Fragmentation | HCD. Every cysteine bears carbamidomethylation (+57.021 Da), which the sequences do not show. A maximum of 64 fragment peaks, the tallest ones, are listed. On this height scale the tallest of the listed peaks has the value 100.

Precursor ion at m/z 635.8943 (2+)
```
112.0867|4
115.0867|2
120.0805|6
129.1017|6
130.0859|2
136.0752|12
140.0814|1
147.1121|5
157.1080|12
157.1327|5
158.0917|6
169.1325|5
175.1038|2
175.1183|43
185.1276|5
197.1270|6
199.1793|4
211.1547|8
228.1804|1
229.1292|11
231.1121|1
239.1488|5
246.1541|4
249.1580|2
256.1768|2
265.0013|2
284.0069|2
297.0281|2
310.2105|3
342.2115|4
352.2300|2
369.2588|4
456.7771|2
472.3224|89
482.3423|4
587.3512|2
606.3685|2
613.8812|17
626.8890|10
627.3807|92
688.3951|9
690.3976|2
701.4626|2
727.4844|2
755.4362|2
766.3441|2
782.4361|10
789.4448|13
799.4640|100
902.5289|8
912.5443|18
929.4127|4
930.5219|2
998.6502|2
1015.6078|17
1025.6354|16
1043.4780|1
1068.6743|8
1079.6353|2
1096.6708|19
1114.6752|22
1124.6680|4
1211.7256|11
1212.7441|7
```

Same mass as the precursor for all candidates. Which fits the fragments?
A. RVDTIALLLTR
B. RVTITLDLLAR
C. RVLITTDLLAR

(C)

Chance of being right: 0.99
Annotated peaks:
m/z 799.4640: b7
m/z 627.3807: precursor-NH3 2+
m/z 472.3224: y4
m/z 175.1183: y1
m/z 1114.6752: y10
m/z 1096.6708: b10
m/z 912.5443: b8
m/z 1015.6078: y9
m/z 1025.6354: b9
m/z 789.4448: y7
m/z 157.1080: y1-H2O
m/z 229.1292: y2-NH3
m/z 782.4361: b7-NH3
m/z 626.8890: precursor-H2O 2+
m/z 688.3951: y6
m/z 1068.6743: a10
m/z 902.5289: y8
m/z 158.0917: y1-NH3
m/z 157.1327: internal-LA-CO
m/z 185.1276: internal-LA
m/z 239.1488: b2-NH3
m/z 112.0867: R-NH3 immonium
m/z 342.2115: y3-NH3
m/z 482.3423: b4
m/z 369.2588: b3
m/z 246.1541: y2
m/z 456.7771: b8 2+
m/z 1079.6353: b10-NH3
m/z 256.1768: b2
m/z 352.2300: b3-NH3
m/z 587.3512: y5
m/z 228.1804: a2